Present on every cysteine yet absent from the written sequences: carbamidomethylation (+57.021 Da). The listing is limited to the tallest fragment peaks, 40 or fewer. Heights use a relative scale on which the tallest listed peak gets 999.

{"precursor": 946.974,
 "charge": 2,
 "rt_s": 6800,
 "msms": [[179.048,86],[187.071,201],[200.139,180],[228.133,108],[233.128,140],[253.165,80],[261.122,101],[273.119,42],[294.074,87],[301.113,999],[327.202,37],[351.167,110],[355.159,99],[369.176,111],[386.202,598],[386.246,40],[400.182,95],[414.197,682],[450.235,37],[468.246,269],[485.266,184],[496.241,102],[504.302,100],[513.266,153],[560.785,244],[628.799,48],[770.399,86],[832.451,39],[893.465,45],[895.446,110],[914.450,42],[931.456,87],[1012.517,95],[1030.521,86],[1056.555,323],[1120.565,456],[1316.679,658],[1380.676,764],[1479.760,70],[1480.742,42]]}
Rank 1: GENIVPYPQGTSTVVGM[Oxidation]K
Match confidence: fairly confident
Formula: C82H133N21O28S | Matched intensity: 74% | Cleavages seen: 8 of 17 | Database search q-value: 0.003 | Observed mass: 1891.933 Da
Assignments:
  187.071 b2
  200.139 int. NI-CO
  228.133 int. NI
  233.128 int. PY-CO
  261.122 int. PY
  273.119 a3
  301.113 b3
  327.202 int. NIV
  351.167 y3
  386.202 a4
  414.197 b4
  450.235 y4
  496.241 b5-NH3
  513.266 b5
  560.785 y11(2+)
  895.446 y9
  1120.565 y11
  1316.679 y13-CH4SO
  1380.676 y13
  1479.760 y14

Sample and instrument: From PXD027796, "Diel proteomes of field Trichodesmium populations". Sample details: organism: Trichodesmium; material: colonies of mixed morphology; setting: open ocean surface, subtropical Atlantic; extract: SDS protein extract, tryptic digest. The protease here was trypsin. The spectra were recorded on Q Exactive HF.